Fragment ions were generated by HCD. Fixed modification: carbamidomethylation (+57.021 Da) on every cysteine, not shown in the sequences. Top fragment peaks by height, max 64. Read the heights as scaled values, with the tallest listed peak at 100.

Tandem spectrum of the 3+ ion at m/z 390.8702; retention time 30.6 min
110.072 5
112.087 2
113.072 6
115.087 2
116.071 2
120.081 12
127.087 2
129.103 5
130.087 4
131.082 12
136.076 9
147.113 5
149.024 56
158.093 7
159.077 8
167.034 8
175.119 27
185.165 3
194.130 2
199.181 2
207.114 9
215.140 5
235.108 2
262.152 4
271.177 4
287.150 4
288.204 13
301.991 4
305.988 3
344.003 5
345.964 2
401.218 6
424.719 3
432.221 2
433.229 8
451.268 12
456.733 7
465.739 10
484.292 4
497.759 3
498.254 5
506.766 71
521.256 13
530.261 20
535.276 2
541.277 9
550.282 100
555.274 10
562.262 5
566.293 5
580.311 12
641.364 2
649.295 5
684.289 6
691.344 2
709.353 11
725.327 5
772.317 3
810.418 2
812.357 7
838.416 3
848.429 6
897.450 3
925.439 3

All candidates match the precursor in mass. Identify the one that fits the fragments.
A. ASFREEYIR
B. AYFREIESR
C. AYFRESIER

Answer: A

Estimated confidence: 99%
Ions assigned: y8²⁺ (550.282); y7²⁺ (506.766); y1 (175.119); y2 (288.204); a2 (131.082); immonium F (120.081); y3 (451.268); y4 (580.311); y5 (709.353); y8-H2O²⁺ (541.277); immonium Y (136.076); internal-SF-CO (207.114); y6²⁺ (433.229); b2 (159.077); y1-NH3 (158.093); y6-NH3 (848.429); internal-FREE (562.262); y7-NH3²⁺ (498.254); y2-NH3 (271.177); y7-H2O²⁺ (497.759); y6-NH3²⁺ (424.719); immonium R-NH3 (112.087); y5-H2O (691.344); internal-SF (235.108)